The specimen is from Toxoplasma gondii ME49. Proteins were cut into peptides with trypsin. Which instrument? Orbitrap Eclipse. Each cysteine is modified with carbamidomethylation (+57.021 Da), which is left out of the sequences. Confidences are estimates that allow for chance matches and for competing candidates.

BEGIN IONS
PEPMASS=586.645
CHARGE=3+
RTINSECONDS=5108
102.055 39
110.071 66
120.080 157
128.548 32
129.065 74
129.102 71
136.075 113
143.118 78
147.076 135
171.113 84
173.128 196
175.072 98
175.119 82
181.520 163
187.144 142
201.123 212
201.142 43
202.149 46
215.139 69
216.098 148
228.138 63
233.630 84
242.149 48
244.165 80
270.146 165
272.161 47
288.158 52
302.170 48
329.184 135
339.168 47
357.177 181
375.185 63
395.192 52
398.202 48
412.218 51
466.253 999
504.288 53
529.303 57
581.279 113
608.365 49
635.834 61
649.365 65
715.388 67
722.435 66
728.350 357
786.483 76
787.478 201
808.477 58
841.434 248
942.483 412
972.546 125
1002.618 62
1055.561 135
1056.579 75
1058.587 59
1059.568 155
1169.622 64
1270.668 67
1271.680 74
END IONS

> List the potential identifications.
SSLSITNLTLFDPHGR
Match probability: 99%

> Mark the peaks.
- 110.071: H immonium
- 120.080: F immonium
- 147.076: a2
- 173.128: internal SL-28
- 175.072: b2
- 175.119: y1
- 187.144: internal IT-28
- 201.123: internal SL
- 215.139: internal IT
- 216.098: internal TN
- 233.630: y4^2
- 270.146: b3-18
- 288.158: b3
- 302.170: internal SIT
- 329.184: internal ITN
- 357.177: b4-18
- 375.185: b4
- 412.218: y7-18^2
- 466.253: y4
- 581.279: y5
- 635.834: y11^2
- 728.350: y6
- 841.434: y7
- 942.483: y8
- 1055.561: y9
- 1169.622: y10
- 1270.668: y11
- 1271.680: y11 iso1

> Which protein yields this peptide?
DNA topoisomerase 2 (TGME49_312230, S8ERM4), residues 1045 to 1060.

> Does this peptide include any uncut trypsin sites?
The peptide contains none.

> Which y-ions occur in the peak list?
y1, y4, y5, y6, y7, y8, y9, y10 and y11.

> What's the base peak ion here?
m/z 466.253 is assigned as y4, that is, the last 4 residues (PHGR), charge 1+.